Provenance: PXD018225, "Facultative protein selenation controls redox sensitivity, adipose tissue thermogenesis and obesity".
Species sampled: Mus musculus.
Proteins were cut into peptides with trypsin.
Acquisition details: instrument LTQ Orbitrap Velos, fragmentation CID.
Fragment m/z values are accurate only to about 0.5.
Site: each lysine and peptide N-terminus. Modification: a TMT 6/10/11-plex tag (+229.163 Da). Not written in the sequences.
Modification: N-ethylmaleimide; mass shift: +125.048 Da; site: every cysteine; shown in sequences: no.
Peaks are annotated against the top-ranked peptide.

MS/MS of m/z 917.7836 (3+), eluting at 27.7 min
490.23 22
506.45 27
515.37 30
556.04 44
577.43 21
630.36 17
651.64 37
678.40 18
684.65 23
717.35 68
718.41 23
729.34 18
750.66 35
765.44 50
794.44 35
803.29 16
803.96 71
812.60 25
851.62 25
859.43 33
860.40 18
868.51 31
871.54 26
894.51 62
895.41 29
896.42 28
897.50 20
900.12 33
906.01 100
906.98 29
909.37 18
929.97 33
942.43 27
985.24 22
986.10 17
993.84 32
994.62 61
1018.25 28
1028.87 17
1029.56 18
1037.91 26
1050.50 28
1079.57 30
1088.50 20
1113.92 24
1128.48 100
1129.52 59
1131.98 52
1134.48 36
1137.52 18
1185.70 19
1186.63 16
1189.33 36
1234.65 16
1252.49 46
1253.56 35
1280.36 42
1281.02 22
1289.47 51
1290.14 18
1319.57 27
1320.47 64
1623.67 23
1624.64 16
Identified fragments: 490.23 is y4 | 577.43 is y5 | 678.40 is y6 | 765.44 is y7 | 894.51 is y8 | 1050.50 is y10 | 1137.52 is y11 | 1252.49 is y12 | 1623.67 is y17 | 812.60 is y17 2+ | 1018.25 is y21 2+ | 630.36 is b4 | 717.35 is b5 | 942.43 is b7 | 1029.56 is b8 | 1128.48 is b9 | 1185.70 is b10 | 750.66 is b14 2+ | 851.62 is b16 2+ | 1037.91 is b20 2+ | 1088.50 is b21 2+ | 1131.98 is b22 2+ | 1189.33 is b23 2+ | 1289.47 is b25 2+ | 1234.65 is y12-H2O | 985.24 is b19-H2O 2+ | 1280.36 is b25-H2O 2+ | 993.84 is b19 2+ or y9 | 718.41 is b5 isotope | 895.41 is y8 isotope | 1129.52 is b9 isotope | 1186.63 is b10 isotope | 1253.56 is y12 isotope | 1624.64 is y17 isotope
Possible sequences:
1. SANQSPQSVGGSGIDSGVESTSDSLR, secure
Mods: only the fixed ones; Elemental formula: C107[13C]4H184N33[15N]O47; Calculated mass: 2750.3158 Da; Error: +4.8 ppm; Matched intensity: 53%; Cleavages seen: 16 of 25; From protein: Phosphatidate phosphatase LPIN1 (Lpin1, Q91ZP3); Location: 468-493; Precursor neutral mass: 2750.329 Da; Residues the ladder does not order: S1-Q4, P6-Q7, G11-I14, G17-V18, S24-L25